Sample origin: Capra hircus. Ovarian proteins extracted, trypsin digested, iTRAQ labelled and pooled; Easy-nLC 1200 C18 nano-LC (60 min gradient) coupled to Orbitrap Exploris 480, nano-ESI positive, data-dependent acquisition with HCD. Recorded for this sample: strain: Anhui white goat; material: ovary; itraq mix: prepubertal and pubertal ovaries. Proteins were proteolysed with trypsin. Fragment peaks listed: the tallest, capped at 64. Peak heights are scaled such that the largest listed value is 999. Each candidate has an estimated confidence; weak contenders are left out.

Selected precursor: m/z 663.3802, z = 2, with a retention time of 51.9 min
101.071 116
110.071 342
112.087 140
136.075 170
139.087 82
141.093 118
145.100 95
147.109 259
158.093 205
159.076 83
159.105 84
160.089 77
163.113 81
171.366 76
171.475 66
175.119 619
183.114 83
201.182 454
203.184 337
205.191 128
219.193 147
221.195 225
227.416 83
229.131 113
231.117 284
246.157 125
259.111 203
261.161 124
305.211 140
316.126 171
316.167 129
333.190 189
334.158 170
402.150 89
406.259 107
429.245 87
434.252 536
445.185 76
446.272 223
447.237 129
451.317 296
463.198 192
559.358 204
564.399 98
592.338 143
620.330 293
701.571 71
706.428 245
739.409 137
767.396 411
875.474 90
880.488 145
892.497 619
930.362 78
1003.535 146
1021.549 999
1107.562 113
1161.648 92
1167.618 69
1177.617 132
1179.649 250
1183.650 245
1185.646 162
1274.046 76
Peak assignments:
mz,ion
112.087,R-NH3 immonium
158.093,y1-NH3+
175.119,y1+
229.131,y2-NH3+
246.157,y2+
305.211,cleaved tag
316.167,y3-NH3+
333.190,y3+
406.259,a1+
429.245,y4-NH3+
434.252,b1+
446.272,y4+
447.237,int WFL
559.358,y5+
592.338,a2+
620.330,b2+
706.428,y6+
739.409,a3+
767.396,b3+
875.474,y7-NH3+
880.488,b4+
892.497,y7+
Top hit: (+304.21)-EWFLLSAR
Estimated confidence: 99%
PTMs: an iTRAQ 8-plex tag on the N-terminus | Elemental formula: C56[13C]7H96N15[15N]O15 | Calculated monoisotopic mass: 1324.7446 Da | Error: +0.9 ppm | Bonds covered: 7 of 7 | Observed mass: 1324.746 Da | Order taken from the database: none